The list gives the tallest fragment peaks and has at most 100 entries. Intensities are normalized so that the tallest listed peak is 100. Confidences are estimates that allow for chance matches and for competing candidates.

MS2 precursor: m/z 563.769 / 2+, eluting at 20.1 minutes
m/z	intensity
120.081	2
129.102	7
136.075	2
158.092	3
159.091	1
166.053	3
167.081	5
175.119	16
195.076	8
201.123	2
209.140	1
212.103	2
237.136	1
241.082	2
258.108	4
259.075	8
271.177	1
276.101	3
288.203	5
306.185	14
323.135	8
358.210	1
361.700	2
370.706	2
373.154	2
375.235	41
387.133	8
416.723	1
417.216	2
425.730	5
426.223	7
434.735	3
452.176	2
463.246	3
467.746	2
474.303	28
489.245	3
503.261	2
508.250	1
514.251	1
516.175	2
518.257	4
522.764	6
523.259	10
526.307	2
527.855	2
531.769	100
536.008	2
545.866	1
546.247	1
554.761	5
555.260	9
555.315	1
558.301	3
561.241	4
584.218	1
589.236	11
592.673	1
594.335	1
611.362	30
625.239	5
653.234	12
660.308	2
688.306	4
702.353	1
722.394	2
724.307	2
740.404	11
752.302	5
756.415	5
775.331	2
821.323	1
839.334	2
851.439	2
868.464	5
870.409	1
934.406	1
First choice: [Gln->pyro-Glu]-QM[Oxidation]QEHVSLR [secure]
Formula: C46H75N15O16S
Explained intensity: 82%
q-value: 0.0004
Protein: Collagen alpha-1(VI) chain (COL6A1, P12109)
Position in protein: 669-677
Species: Homo sapiens
Measured neutral mass: 1125.523 Da
Order not shown by the fragments: none
What each peak is: 175.119 (y1 +R); 288.203 (y2 +L); 375.235 (y3 +S); 474.303 (y4 +V); 611.362 (y5 +H); 306.185 (y5^2+); 740.404 (y6 +E); 370.706 (y6^2+); 868.464 (y7 +Q); 434.735 (y7^2+); 508.250 (y8^2+ +M[Oxidation]); 259.075 (b2 +[Gln->pyro-Glu]-QM[Oxidation]); 387.133 (b3 +Q); 516.175 (b4 +E); 653.234 (b5 +H); 752.302 (b6 +V); 839.334 (b7 +S); 158.092 (y1-17); 271.177 (y2-17); 358.210 (y3-17); 594.335 (y5-17); 722.394 (y6-18); 361.700 (y6-18^2+); 851.439 (y7-17); 425.730 (y7-18^2+); 426.223 (y7-17^2+); 195.076 (b2-64); 323.135 (b3-64); 452.176 (b4-64); 589.236 (b5-64); 688.306 (b6-64); 775.331 (b7-64); 821.323 (b7-18); 934.406 (b8-18); 625.239 (a5); 724.307 (a6); 531.769 (precursor-64^2+); 554.761 (precursor-18^2+); 555.260 (precursor-17^2+); 201.123 (internal SL); 209.140 (internal HV-28); 237.136 (internal HV); 258.108 (internal QE); 276.101 (internal M[Oxidation]Q)

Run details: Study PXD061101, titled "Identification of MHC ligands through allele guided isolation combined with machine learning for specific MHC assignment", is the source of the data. Sampled organism(s): Homo sapiens. The study tests how the acetonitrile concentration used to elute MHC class I ligands from C18 cartridges changes which ligands are recovered, including modified peptides and allele-specific ligands. Immunoprecipitated MHC eluates from one cell line lysate were split and eluted with 5%, 20%, 35%, 50% acetonitrile or a sequential mix. The data also support a new MHC class I ligand prediction algorithm. Experimental condition: strain: LP-1; material: cell line MHC class I immunopeptides; extract: 50% acetonitrile C18 elution. The peptides were not produced by a protease digestion step. MS2 spectra: HCD, acquired on Q Exactive.